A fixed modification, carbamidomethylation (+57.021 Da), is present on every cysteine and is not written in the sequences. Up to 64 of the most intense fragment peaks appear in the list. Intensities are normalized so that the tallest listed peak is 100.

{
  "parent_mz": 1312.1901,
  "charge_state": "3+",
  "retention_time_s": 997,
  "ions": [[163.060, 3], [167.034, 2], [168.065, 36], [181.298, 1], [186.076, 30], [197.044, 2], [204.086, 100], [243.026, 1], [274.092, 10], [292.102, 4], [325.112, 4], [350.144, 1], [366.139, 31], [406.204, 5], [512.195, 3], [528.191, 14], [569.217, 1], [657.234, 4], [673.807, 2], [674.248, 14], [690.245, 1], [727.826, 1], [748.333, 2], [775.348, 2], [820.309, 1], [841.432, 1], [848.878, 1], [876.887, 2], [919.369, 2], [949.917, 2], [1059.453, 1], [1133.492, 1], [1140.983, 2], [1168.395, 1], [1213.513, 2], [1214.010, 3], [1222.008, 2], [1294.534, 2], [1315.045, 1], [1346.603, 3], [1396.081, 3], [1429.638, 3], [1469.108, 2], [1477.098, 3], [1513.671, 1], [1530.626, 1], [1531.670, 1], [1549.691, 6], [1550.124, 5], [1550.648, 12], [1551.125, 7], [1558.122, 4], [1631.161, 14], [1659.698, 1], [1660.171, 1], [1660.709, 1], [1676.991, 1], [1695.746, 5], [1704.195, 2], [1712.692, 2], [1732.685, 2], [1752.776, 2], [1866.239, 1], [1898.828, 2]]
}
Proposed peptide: N[Glycan:HexNAc5Hex7Fuc1NeuAc1]VTLHCTDGSSR with an M+1 precursor
Confidence: probable
PTMs: an N-glycan of composition HexNAc5Hex7Fuc1NeuAc1 on N1 | Chemical formula: C151H249N25O93S | Matched intensity: 69% | Backbone bonds with an ion: 3 of 11 | Neutral mass: 3933.548 Da (M+1 peak)
Peak annotations: oxonium HexNAc-2H2O (168.07) | oxonium HexNAc-H2O (186.08) | oxonium HexNAc (204.09) | oxonium NeuAc-H2O (274.09) | oxonium NeuAc (292.10) | oxonium HexHexNAc (366.14) | y4 (406.20) | oxonium HexHexNAcFuc (512.20) | oxonium Hex2HexNAc (528.19) | oxonium HexHexNAcNeuAc (657.23) | Y0++ (673.81) | Y1++ (775.35) | Y2++ (876.89) | y8 (919.37) | Y2+Fuc++ (949.92) | y10 (1133.49) | Y0 (1346.60) | Y1 (1549.69) | Y1+Fuc (1695.75) | Y2 (1752.78) | Y2+Fuc (1898.83)

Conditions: The protease used was trypsin. Fragmentation = HCD.